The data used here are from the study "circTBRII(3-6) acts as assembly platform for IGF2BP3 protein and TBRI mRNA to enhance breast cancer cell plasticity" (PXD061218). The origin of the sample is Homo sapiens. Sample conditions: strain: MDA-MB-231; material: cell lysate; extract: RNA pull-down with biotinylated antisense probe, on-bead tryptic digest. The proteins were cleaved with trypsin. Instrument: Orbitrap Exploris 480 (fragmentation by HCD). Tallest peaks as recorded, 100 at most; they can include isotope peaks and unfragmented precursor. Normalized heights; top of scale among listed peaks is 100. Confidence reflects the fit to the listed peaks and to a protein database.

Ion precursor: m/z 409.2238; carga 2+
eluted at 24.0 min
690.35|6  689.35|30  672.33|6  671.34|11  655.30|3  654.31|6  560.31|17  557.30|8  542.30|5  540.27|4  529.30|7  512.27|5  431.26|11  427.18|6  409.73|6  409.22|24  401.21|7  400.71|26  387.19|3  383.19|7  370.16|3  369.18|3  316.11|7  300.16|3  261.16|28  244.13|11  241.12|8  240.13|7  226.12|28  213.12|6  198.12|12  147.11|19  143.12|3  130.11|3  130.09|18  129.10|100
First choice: KEEGINK
Chance of being right: 99%
Modifications: none | Elemental formula: C34H60N10O13 | Precursor mass error: -1.3 ppm | Bonds covered: 5 of 6 | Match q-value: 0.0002 | From protein: Poly [ADP-ribose] polymerase 1 (PARP1, P09874) | Protein's organism: Homo sapiens | Residues whose order the peaks leave open: G4-I5
Peak identities: 129.10 y(1)-H2O+, 130.09 y(1)-NH3+, 130.11 y(1)-H2O+ iso1, 147.11 y(1)+, 240.13 b(2)-H2O+, 241.12 b(2)-NH3+, 244.13 y(2)-NH3+, 261.16 y(2)+, 300.16 int. EGI, 316.11 int. EEG, 369.18 b(3)-H2O+, 370.16 b(3)-NH3+, 387.19 b(3)+, 400.71 p-NH3++, 401.21 p-NH3++ iso1, 409.22 p++, 409.73 p++ iso1, 427.18 b(4)-NH3+, 431.26 y(4)+, 529.30 a(5)+, 540.27 b(5)-NH3+, 542.30 y(5)-H2O+, 557.30 b(5)+, 560.31 y(5)+, 654.31 b(6)-NH3+, 671.34 b(6)+, 672.33 y(6)-NH3+, 689.35 y(6)+, 690.35 y(6)+ iso1